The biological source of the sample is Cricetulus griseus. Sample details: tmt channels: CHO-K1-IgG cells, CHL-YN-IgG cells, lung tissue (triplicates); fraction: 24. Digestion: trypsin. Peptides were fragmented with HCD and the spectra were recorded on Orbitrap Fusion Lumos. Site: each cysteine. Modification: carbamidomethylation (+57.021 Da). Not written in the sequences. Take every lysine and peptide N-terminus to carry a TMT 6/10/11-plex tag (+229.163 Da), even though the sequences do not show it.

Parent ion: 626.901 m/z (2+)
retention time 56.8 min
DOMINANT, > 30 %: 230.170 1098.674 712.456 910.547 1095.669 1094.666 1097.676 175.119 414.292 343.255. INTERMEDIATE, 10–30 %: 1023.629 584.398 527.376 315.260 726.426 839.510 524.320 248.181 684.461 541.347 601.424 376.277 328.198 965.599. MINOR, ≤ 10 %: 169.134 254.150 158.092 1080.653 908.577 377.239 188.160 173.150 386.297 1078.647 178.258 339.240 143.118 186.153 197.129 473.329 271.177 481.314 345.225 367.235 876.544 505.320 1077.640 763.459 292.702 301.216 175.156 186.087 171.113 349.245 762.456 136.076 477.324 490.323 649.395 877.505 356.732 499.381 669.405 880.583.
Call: LALGQPVGLR (prob. 99%)
Mods: only the fixed ones
Formula: C54[13C]4H102N15[15N]O14
Calculated monoisotopic mass: 1251.7866 Da
Matched intensity: 61%
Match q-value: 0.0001
Precursor neutral mass: 1251.787 Da
Assigned peaks: LG-CO internal 143.118; y1-NH3 158.092; PV-CO internal 169.134; LG internal 171.113; y1 175.119; GQ internal 186.087; PV internal 197.129; tag ion 230.170; PVG internal 254.150; y5 2+ 271.177; a1 315.260; y3-NH3 328.198; b1 343.255; y3 345.225; PVGL internal 367.235; a2 386.297; b2 414.292; a3 499.381; y5-NH3 524.320; b3 527.376; y5 541.347; b4 584.398; y6 669.405; a5 684.461; b5 712.456; y7 726.426; y8 839.510; a7 880.583; b7 908.577; y9 910.547; b8 965.599